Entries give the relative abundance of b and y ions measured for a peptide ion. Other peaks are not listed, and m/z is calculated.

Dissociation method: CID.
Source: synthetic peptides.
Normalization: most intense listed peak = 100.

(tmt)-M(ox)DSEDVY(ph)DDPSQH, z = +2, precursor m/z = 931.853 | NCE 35
284.1353 1 y_2
371.1674 3 y_3
377.2056 1 b_1
468.2201 80 y_4
492.2325 10 b_2
579.2646 2 b_3
583.2471 19 y_5
698.2740 3 y_6
708.3072 7 b_4
823.3341 21 b_5
922.4025 14 b_6
941.3036 3 y_7
1040.3721 15 y_8
1155.3990 6 y_9
1165.4321 4 b_7
1280.4591 33 b_8
1371.4736 10 y_11
1395.4861 100 b_9
1486.5006 1 y_12
1492.5388 1 b_10
1707.6294 6 b_12

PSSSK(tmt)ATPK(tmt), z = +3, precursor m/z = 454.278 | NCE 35
185.0921 2 b_2
237.1679 2 y_2++
272.1241 2 b_3
359.1561 23 b_4
376.2757 10 y_1
394.2292 10 b_6++
444.7531 76 b_7++
473.3285 100 y_2
493.2794 1 b_8++
501.8392 3 y_5++
545.3552 5 y_6++
574.3762 9 y_3
588.8713 15 y_7++
632.3873 9 y_8++
645.4133 9 y_4
716.4140 1 b_5

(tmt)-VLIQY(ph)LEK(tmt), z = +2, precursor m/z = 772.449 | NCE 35
329.2386 71 b_1
376.2757 49 y_1
442.3227 100 b_2
495.2490 2 y_5++
505.3183 22 y_2
551.7910 1 y_6++
555.4067 64 b_3
608.3330 2 y_7++
618.4024 24 y_3
683.4653 36 b_4
861.4321 33 y_4
926.4950 20 b_5
989.4906 7 y_5
1039.5791 17 b_6
1102.5747 92 y_6
1168.6217 46 b_7
1215.6588 77 y_7

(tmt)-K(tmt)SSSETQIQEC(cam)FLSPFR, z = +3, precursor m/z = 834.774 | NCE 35
294.2177 2 b_1++
322.1874 1 y_2
337.7337 3 b_2++
381.2497 3 b_3++
419.2401 25 y_3
424.7657 6 b_4++
463.7313 2 y_7++
489.2870 30 b_5++
506.2722 44 y_4
528.2526 2 y_8++
539.8109 21 b_6++
587.4281 10 b_1
592.2819 3 y_9++
603.8401 100 b_7++
619.3562 19 y_5
648.8239 3 y_10++
660.3822 66 b_8++
674.4601 5 b_2
712.8532 2 y_11++
724.4115 61 b_9++
761.4922 9 b_3
763.3770 7 y_12++
766.4246 28 y_6
788.9328 43 b_10++
848.5242 3 b_4
868.9481 16 b_11++
871.4143 3 y_14++
926.4553 39 y_7
942.4823 34 b_12++
958.4464 6 y_16++
977.5668 13 b_5
999.0244 53 b_13++
1042.5404 20 b_14++
1055.4979 41 y_8
1078.6145 10 b_6
1091.0668 3 b_15++
1164.6010 18 b_16++
1183.5564 49 y_9
1206.6731 15 b_7
1296.6405 20 y_10
1319.7571 12 b_8
1424.6991 5 y_11
1447.8157 2 b_9
1525.7468 5 y_12
1576.8583 2 b_10
1654.7894 2 y_13
1741.8214 2 y_14